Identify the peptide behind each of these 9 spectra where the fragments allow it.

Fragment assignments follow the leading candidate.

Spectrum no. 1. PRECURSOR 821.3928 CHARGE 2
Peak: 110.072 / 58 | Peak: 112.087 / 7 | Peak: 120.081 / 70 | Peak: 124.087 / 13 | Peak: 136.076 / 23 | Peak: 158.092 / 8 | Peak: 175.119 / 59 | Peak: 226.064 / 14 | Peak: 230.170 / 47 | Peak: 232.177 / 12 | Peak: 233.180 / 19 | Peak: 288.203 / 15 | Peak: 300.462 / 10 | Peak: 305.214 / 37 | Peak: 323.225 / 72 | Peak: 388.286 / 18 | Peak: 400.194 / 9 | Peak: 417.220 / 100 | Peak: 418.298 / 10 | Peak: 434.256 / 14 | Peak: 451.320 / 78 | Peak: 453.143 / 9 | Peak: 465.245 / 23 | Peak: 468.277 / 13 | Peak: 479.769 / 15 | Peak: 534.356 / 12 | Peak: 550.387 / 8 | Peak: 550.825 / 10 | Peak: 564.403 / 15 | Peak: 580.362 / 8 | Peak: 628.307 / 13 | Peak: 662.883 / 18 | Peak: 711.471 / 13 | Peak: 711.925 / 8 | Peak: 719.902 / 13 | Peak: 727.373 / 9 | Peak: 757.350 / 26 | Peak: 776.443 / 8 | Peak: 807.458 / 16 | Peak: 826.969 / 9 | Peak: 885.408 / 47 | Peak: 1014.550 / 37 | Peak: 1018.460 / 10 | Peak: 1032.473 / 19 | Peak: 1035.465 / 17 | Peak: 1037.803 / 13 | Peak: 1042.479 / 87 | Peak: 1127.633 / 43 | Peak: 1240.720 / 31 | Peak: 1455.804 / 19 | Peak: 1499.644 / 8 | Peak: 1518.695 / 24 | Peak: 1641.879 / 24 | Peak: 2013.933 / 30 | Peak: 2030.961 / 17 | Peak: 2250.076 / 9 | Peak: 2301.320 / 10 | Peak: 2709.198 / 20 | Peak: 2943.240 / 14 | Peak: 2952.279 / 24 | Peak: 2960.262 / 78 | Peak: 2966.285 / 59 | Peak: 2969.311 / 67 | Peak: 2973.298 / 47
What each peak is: none
Hits: unassigned
Neutral mass: 1640.771 Da

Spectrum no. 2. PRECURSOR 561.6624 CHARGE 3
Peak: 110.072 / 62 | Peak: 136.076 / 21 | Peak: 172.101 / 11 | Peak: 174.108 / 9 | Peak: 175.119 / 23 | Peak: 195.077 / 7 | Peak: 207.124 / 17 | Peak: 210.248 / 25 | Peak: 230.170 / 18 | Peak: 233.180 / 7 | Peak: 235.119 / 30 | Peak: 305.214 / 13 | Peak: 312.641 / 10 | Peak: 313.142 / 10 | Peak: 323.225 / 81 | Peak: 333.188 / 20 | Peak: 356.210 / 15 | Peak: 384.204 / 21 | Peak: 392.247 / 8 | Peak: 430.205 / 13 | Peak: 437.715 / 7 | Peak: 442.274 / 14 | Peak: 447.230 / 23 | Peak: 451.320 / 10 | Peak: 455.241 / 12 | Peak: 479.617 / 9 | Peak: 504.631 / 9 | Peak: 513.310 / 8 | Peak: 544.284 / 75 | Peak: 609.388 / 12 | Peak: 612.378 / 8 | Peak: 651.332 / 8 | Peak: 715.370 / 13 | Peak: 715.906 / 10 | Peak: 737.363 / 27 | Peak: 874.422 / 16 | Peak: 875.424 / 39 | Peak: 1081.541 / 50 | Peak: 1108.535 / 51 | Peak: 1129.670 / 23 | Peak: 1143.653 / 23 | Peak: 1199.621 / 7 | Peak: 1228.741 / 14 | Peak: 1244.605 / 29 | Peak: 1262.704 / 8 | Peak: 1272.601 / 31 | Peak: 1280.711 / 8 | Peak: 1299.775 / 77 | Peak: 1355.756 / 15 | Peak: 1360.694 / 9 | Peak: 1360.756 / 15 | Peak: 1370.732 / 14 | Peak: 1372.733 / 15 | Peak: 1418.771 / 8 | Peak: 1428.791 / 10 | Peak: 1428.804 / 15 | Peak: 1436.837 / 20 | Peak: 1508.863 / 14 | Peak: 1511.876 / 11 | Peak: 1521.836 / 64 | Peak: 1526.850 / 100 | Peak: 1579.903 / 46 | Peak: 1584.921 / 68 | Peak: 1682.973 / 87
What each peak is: none
Hits: unknown
Neutral mass: 1681.965 Da

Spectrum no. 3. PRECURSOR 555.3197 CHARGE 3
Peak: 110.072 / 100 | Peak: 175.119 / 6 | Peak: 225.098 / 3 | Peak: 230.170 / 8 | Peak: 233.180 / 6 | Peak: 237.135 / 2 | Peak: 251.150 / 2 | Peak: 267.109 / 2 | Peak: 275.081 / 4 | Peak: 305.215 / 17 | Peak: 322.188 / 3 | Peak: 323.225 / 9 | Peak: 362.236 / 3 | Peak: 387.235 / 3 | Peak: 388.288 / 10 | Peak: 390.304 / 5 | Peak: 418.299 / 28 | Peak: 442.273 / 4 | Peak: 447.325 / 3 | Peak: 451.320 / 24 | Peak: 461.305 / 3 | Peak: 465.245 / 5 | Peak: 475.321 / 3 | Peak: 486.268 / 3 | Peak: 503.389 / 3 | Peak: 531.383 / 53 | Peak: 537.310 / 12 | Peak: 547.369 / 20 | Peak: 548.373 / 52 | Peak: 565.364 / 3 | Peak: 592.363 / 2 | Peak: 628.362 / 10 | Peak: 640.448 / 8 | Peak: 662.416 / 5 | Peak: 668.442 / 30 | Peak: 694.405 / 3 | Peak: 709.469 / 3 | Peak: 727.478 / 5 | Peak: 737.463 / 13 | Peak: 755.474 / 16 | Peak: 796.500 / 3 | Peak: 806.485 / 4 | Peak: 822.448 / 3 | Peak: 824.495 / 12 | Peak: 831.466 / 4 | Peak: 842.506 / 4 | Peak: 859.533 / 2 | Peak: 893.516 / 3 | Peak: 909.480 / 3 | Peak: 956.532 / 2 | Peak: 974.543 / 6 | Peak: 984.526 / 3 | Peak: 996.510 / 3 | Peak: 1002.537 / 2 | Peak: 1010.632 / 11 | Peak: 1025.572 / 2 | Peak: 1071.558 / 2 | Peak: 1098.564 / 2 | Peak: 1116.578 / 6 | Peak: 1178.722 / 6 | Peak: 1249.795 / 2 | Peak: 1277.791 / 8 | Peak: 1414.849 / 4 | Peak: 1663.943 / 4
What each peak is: none
Hits: unassigned
Neutral mass: 1662.937 Da

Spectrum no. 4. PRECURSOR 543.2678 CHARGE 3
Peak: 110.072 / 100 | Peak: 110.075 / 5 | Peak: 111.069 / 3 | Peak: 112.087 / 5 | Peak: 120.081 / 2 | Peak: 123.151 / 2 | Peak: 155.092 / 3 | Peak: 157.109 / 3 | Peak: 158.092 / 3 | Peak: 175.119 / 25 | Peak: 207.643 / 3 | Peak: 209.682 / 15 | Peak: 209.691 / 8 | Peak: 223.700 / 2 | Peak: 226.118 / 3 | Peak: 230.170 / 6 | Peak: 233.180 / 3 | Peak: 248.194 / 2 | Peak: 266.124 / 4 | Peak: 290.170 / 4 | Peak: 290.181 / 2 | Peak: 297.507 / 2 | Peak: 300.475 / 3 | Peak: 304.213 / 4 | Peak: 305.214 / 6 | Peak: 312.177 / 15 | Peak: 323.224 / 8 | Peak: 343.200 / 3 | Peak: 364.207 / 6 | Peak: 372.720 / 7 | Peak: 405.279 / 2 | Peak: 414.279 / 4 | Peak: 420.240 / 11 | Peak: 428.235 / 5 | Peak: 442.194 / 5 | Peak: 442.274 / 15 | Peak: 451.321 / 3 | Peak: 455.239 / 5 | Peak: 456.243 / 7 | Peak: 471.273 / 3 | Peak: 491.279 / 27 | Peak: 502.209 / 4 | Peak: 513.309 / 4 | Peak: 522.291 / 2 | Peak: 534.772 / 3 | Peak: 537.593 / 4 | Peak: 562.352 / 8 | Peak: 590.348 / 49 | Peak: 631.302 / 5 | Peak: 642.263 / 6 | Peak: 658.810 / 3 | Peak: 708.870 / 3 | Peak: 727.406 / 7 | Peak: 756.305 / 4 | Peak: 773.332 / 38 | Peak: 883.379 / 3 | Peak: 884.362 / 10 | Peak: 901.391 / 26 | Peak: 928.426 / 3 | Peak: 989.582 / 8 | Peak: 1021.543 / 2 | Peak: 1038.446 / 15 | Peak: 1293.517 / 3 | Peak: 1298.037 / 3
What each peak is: none
Hits: no reliable match
Neutral mass: 1626.782 Da

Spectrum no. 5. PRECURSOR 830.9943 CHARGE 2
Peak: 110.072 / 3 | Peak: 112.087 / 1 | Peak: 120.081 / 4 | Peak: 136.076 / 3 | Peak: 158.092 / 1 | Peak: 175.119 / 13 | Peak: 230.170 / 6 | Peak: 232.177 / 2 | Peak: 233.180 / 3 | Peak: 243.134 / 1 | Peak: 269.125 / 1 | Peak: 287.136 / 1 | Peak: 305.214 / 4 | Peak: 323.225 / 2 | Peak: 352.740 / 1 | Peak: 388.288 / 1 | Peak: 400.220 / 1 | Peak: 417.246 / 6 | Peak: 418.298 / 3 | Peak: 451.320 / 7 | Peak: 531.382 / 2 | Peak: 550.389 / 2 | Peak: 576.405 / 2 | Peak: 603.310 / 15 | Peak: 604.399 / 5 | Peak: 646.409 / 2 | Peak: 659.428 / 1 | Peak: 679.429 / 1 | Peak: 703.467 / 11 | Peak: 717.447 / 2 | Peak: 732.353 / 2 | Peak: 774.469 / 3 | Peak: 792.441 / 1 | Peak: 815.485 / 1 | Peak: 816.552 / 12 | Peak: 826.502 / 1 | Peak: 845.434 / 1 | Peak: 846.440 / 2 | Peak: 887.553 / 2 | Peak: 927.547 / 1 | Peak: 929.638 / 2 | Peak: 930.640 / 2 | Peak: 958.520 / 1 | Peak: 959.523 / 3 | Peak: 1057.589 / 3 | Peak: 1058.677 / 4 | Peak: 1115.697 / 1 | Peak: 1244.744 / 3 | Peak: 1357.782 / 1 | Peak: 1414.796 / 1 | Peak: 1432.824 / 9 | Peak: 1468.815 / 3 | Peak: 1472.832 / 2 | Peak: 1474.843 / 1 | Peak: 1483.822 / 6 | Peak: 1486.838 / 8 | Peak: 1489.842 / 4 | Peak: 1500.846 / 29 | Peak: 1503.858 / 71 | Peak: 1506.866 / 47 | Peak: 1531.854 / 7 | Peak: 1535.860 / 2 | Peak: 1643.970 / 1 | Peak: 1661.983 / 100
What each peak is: none
Hits: unassigned
Neutral mass: 1659.974 Da

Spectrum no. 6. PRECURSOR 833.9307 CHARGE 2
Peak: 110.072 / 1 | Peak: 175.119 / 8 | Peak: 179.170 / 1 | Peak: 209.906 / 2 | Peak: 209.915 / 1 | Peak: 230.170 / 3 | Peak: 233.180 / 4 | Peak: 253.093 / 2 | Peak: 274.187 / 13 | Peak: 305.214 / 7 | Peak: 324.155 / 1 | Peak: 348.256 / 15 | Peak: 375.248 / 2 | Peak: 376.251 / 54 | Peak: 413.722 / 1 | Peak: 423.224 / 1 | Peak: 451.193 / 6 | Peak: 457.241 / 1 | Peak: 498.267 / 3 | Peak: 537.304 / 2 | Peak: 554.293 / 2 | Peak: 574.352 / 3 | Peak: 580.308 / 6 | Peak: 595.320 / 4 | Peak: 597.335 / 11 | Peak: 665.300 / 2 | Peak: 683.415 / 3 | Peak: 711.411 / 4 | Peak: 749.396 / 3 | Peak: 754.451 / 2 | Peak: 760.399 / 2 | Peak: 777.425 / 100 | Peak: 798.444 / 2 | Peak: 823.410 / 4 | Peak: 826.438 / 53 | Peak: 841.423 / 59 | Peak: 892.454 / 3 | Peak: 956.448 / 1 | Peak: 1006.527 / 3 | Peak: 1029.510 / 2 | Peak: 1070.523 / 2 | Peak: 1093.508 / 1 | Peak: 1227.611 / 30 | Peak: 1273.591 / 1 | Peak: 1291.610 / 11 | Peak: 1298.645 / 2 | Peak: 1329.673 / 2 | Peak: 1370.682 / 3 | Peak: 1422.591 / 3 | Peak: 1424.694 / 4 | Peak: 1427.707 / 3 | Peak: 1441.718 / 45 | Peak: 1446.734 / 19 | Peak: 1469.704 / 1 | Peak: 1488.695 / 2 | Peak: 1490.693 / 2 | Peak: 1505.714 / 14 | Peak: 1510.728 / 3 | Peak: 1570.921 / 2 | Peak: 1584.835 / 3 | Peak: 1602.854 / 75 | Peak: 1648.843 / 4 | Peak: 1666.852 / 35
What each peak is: none
Hits: unassigned
Neutral mass: 1665.847 Da

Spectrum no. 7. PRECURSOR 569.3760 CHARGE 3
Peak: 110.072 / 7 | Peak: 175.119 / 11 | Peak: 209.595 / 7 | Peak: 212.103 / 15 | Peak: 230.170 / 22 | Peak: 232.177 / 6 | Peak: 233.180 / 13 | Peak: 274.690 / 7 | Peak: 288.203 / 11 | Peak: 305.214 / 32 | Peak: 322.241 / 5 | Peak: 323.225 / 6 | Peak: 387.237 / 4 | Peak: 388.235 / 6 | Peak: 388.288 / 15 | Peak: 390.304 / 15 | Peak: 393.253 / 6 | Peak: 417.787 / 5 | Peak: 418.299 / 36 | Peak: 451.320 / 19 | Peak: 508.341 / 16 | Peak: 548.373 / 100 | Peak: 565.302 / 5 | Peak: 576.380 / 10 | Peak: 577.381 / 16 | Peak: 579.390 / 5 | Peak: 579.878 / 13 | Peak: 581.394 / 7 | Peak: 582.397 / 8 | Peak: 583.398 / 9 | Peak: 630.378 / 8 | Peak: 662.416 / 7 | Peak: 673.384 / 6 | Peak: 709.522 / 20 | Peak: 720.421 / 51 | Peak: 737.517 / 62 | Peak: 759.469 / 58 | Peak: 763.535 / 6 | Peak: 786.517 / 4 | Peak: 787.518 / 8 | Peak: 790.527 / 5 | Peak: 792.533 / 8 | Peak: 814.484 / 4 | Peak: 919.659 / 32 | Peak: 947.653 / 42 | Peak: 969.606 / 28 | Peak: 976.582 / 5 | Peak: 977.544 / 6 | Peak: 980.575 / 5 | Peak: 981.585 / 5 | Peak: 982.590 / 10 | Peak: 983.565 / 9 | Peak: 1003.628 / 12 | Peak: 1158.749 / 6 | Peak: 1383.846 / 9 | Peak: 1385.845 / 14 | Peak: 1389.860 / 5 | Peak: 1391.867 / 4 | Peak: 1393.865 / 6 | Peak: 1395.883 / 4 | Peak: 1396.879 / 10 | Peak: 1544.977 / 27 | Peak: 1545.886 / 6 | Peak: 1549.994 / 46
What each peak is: {"451.320": "y1", "548.373": "y2", "274.690": "y2^2", "969.606": "y7", "737.517": "b1", "417.787": "b2^2", "1158.749": "b6", "579.878": "b6^2", "709.522": "a1", "212.103": "internal PGG", "305.214": "intact tag"}
Hits:
- (+304.21)-K(+304.21)PGGPLPK(+304.21)	very low
Neutral mass: 1705.106 Da

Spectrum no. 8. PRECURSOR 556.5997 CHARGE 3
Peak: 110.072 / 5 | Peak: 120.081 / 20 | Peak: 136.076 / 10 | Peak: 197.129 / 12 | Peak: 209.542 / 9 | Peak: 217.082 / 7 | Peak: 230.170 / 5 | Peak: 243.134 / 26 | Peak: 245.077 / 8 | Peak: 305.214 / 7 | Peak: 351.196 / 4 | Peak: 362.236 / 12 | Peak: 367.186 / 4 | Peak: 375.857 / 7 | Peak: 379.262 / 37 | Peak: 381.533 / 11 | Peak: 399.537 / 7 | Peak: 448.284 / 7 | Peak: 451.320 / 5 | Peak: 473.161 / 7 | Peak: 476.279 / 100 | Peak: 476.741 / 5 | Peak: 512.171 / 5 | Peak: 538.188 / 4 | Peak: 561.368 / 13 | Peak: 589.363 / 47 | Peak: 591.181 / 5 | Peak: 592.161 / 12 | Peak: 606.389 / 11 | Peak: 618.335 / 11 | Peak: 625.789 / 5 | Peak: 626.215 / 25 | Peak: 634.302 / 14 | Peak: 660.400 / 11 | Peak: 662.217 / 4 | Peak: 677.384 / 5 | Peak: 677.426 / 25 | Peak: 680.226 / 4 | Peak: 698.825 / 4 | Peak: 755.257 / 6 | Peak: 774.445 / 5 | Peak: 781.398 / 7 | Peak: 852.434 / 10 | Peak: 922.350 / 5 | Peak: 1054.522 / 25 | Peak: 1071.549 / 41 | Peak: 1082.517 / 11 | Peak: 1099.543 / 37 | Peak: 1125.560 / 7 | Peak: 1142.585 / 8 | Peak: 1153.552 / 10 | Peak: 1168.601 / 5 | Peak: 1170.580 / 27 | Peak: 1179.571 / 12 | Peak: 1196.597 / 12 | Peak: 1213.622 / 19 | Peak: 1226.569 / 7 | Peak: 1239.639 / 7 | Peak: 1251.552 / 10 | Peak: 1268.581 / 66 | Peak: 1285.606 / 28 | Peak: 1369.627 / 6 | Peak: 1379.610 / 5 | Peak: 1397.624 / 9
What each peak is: none
Hits: unknown
Neutral mass: 1666.777 Da

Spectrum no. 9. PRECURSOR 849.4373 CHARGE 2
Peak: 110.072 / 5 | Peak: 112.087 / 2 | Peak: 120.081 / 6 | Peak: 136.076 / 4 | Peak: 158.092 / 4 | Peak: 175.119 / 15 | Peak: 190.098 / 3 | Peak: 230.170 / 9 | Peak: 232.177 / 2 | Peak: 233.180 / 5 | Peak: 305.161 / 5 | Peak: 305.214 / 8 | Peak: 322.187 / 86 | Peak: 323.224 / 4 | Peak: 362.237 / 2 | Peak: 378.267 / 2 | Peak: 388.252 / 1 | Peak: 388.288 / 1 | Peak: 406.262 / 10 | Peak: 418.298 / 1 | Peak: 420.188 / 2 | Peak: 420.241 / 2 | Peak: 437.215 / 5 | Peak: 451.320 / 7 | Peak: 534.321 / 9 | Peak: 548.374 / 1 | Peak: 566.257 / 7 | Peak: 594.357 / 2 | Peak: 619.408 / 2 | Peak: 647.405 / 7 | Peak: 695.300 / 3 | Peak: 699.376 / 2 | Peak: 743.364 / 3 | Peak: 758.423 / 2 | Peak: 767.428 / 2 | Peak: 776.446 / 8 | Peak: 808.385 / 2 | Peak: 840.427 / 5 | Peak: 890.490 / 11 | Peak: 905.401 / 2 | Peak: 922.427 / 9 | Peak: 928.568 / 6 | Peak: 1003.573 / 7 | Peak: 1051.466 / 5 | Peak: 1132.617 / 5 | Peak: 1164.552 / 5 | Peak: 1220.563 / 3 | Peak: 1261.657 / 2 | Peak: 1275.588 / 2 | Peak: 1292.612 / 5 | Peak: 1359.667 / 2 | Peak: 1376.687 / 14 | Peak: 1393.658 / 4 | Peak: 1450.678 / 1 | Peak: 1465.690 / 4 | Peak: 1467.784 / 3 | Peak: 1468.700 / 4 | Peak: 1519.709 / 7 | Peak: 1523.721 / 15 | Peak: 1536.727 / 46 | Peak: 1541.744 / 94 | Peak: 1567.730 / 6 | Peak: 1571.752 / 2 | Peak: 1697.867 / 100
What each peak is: none
Hits: none found
Neutral mass: 1696.860 Da

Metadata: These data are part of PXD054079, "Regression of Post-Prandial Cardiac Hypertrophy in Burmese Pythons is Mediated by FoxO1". This one is from Python bivittatus. The protease here was trypsin. Spectra from Q Exactive HF-X. Processing: isotope clusters collapsed and converted to charge 1; other peaks left as measured.